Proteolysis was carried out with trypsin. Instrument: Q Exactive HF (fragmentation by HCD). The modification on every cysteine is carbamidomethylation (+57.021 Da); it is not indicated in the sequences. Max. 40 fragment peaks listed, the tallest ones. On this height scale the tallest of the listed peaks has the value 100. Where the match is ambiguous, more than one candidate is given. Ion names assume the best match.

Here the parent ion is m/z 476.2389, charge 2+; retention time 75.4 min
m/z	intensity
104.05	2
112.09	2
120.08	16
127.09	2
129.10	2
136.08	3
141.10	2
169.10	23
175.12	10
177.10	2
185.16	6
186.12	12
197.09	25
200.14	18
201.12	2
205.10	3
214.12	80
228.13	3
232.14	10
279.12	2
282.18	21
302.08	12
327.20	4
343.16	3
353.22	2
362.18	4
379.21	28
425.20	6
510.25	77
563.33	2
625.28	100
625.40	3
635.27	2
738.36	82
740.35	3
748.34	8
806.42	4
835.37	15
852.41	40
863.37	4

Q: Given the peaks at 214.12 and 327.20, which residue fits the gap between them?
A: The spacing comes out at 113.08. That corresponds to leucine or isoleucine (L/I), residue mass 113.08.

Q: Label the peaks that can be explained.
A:
175.12 y1 +R
232.14 y2 +G
379.21 y3 +F
510.25 y4 +M
625.28 y5 +D
738.36 y6 +I
852.41 y7 +N
214.12 b2 +VN
327.20 b3 +I
362.18 y3-NH3
835.37 y7-NH3
197.09 b2-NH3
425.20 b4-NH3
186.12 a2
177.10 int. FG-CO
200.14 int. NI-CO
205.10 int. FG
228.13 int. NI
279.12 int. MF
343.16 int. NID
104.05 imm M
112.09 imm R-NH3
120.08 imm F

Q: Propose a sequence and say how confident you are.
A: VNIDMFGR
Conf.: very strong

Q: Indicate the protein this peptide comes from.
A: Transcription termination/antitermination protein NusG (nusG, A0A3Q8CB65, Liquorilactobacillus nagelii), residues 161 to 168; the same sequence is also encoded elsewhere (other genes: 1).

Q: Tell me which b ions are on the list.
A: b2 and b3.

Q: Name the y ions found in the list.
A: y1, y2, y3, y4, y5, y6 and y7.